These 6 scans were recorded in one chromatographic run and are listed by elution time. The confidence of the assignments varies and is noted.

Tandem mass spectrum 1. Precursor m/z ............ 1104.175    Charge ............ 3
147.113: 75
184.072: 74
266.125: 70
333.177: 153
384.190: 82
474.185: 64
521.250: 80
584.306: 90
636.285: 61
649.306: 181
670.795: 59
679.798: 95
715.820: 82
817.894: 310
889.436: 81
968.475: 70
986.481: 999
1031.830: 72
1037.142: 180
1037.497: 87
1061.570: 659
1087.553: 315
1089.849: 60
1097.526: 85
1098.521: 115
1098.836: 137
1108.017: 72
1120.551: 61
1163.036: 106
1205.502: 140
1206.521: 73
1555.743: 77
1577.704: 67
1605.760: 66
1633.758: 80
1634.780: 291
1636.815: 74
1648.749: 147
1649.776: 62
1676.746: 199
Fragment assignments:
y9	986.481
y16^2	817.894
y16	1634.780
b17	1676.746
y3	333.177
a17	1648.749
b12	1205.502
y10-NH3 13C	1098.521
b24^2	1163.036
y10-NH3	1097.526
internal-PASGA	384.190
y8	889.436
internal-PASGAH	521.250
y1	147.113
b2-H2O	184.072
y9-H2O	968.475
internal-HQ	266.125
internal-PSSSD	474.185
Proposed sequence: [Carbamyl]-SAPSSSDSATRDPSTSVPASGAHQPPQTTEGEK
Probability: 60%
Alternatives: something unlisted, probability 40%
Precursor neutral mass: 3309.503 Da

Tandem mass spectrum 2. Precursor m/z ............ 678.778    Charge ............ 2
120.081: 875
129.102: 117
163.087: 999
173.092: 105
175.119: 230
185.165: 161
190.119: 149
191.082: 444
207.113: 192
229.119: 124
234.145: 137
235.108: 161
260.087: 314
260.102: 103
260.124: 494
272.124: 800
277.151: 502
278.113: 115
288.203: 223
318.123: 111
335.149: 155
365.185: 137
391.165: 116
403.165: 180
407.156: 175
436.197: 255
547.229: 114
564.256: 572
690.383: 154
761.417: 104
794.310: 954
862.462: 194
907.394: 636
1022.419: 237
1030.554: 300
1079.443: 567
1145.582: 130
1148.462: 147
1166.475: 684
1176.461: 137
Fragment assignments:
a1	163.087
y6	794.310
Imm-F	120.081
y10	1166.475
y7	907.394
y4	564.256
y9	1079.443
b1	191.082
internal-SGD	260.087
y3	436.197
y1	175.119
y2	335.149
y10-H2O	1148.462
internal-DL	229.119
b2	278.113
y4-NH3	547.229
y2-NH3	318.123
b2-H2O	260.102
Proposed sequence: [Carbamyl]-FSGDLDDQTC[Carbamidomethyl]R
Probability: 99%
Alternatives: n/a
Monoisotopic mass: 1355.5412 Da
Precursor neutral mass: 1355.541 Da

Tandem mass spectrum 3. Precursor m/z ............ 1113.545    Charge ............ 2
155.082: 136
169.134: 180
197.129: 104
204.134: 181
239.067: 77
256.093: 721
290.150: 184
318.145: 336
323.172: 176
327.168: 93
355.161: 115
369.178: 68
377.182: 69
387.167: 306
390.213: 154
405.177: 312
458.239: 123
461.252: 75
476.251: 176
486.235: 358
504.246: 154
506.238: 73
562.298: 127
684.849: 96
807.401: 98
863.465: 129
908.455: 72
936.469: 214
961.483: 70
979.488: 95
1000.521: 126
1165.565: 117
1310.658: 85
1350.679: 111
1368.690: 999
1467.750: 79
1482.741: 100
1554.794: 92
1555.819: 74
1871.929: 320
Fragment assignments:
y13	1368.690
b2	256.093
internal-PGY	318.145
y18	1871.929
internal-PGYS	405.177
y18^2	936.469
y2	204.134
internal-PV-CO	169.134
internal-PGYSV	504.246
y3	390.213
internal-PG	155.082
y8	863.465
y5	562.298
y9	1000.521
b3	355.161
y13-H2O	1350.679
internal-PV	197.129
y13^2	684.849
a3	327.168
y15	1554.794
y14	1467.750
y4	461.252
internal-PAAEH	506.238
internal-PAAE	369.178
Proposed sequence: [Carbamyl]-DPVPGYSVPAAEHSTITAWGK
Probability: 99%
Alternatives: n/a
Monoisotopic mass: 2225.0753 Da
Precursor neutral mass: 2225.075 Da

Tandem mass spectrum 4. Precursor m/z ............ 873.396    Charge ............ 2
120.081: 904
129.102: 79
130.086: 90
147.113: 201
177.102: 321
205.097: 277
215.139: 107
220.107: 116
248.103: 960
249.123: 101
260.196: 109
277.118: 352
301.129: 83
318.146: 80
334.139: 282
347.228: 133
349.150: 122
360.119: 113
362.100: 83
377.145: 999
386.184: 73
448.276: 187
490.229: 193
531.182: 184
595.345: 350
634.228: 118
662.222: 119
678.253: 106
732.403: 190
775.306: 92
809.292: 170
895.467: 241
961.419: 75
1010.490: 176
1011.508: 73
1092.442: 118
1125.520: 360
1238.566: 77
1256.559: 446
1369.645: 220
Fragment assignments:
b3	377.145
b2	248.103
Imm-F	120.081
y10	1256.559
y9	1125.520
internal-FE	277.118
y5	595.345
y7	895.467
y11	1369.645
y1	147.113
b4	490.229
y6	732.403
y4	448.276
internal-DDYH	531.182
y8	1010.490
y3	347.228
a3	349.150
a2	220.107
y2	260.196
internal-FT	249.123
y1-NH3	130.086
internal-MDD	362.100
internal-YH	301.129
y1-H2O	129.102
internal-HFT	386.184
Proposed sequence: [Carbamyl]-GFELMDDYHFTSIK
Probability: 99%
Alternatives: n/a
Monoisotopic mass: 1744.7767 Da
Precursor neutral mass: 1744.777 Da

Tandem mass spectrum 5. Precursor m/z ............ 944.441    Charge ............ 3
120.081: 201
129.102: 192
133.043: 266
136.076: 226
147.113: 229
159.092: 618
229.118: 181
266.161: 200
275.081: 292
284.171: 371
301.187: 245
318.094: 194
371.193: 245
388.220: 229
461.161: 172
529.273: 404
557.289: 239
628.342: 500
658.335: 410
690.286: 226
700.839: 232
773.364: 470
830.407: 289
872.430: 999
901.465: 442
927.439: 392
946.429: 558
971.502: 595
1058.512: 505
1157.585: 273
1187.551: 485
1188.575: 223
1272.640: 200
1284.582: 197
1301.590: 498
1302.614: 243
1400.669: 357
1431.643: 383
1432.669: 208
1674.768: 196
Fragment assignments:
y7	872.430
Imm-W	159.092
y8	971.502
b9	1058.512
b5	628.342
b11	1301.590
b10	1187.551
y6	773.364
y5	658.335
b4	529.273
y11	1431.643
y2	284.171
b12	1400.669
internal-C[Carbamidomethyl]N	275.081
b7	830.407
y9	1157.585
Imm-C(cam)	133.043
y4	557.289
b12^2	700.839
y1	147.113
y2-H2O	266.161
b11-NH3	1284.582
b14	1674.768
internal-SDD	318.094
y1-H2O	129.102
internal-EV	229.118
internal-C[Carbamidomethyl]NW	461.161
Proposed sequence: [Carbamyl]-SRLEVSDDLENVC[Carbamidomethyl]NWVVDTC[Carbamidomethyl]LHK
Probability: 99%
Alternatives: n/a
Monoisotopic mass: 2830.3014 Da
Precursor neutral mass: 2830.301 Da

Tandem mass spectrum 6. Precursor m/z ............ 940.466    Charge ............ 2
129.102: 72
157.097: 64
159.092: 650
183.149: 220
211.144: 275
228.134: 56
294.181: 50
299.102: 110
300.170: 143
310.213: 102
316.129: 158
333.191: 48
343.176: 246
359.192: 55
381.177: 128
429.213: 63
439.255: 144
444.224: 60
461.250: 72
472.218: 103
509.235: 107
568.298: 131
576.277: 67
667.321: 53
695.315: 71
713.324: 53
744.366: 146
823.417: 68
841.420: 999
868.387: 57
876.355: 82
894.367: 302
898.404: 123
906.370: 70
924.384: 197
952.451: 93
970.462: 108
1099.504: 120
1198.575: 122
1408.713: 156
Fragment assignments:
y7	841.420
Imm-W	159.092
internal-PL	211.144
b2	343.176
internal-PL-CO	183.149
internal-WE	316.129
y12	1408.713
y6	744.366
internal-EPLV	439.255
internal-PLVEE	568.298
internal-PPAD	381.177
y10	1198.575
y9	1099.504
y8	970.462
internal-PPADQ	509.235
b3	472.218
internal-PLV	310.213
y8-H2O	952.451
a1	129.102
y3	461.250
internal-PPADQW	695.315
y7-H2O	823.417
y4	576.277
b1	157.097
a3	444.224
y2	333.191
Proposed sequence: [Carbamyl]-LWEPLVEEPPADQWK
Probability: 99%
Alternatives: n/a
Monoisotopic mass: 1878.9152 Da
Precursor neutral mass: 1878.917 Da

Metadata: Organism(s): Homo sapiens. Recorded for this sample: clinical group: histologically normal; time: adult; material: monocytes; extract: basic reversed-phase peptide fractionation; method: basic reversed-phase fractionation, LTQ Orbitrap Elite; fraction: 12. The digesting enzyme was trypsin. Fragmentation method: HCD.